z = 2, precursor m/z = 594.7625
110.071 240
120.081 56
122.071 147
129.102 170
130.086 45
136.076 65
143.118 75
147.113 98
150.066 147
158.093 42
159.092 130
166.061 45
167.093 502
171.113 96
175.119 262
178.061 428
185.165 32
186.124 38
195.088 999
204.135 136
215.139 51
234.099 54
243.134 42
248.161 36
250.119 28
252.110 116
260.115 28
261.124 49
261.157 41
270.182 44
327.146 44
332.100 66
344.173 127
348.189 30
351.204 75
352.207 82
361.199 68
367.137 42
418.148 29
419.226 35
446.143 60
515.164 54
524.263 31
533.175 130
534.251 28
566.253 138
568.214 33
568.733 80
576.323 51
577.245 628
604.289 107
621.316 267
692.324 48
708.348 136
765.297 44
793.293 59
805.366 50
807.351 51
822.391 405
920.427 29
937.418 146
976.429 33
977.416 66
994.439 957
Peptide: GHGDNSPYWR 0.99
Theoretical neutral mass: 1187.5108 Da | Precursor mass error: -0.3 ppm | Cleavages seen: 9 of 9 | Protein match: SpoIID/LytB domain protein (HMPREF0397_1364, D5RDS9) | Protein's organism: Fusobacterium nucleatum | Order not fixed by the main ion series: none
Assigned peaks: 175.12: y1; 361.20: y2; 524.26: y3; 621.32: y4; 708.35: y5; 822.39: y6; 937.42: y7; 994.44: y8; 566.25: y9++; 195.09: b2; 252.11: b3; 367.14: b4; 568.21: b6; 158.09: y1-NH3; 344.17: y2-NH3; 604.29: y4-NH3; 805.37: y6-NH3; 976.43: y8-H2O; 977.42: y8-NH3; 234.10: b3-H2O; 167.09: a2; 261.12: int(PY); 110.07: imm H; 136.08: imm Y; 159.09: imm W

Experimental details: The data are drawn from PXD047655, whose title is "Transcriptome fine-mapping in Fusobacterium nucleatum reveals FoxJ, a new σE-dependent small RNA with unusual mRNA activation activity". Taxonomy: Fusobacterium nucleatum subsp. nucleatum ATCC 23726. Enzyme: trypsin. Mass spectrometer: Orbitrap Fusion. Fragmentation method: HCD.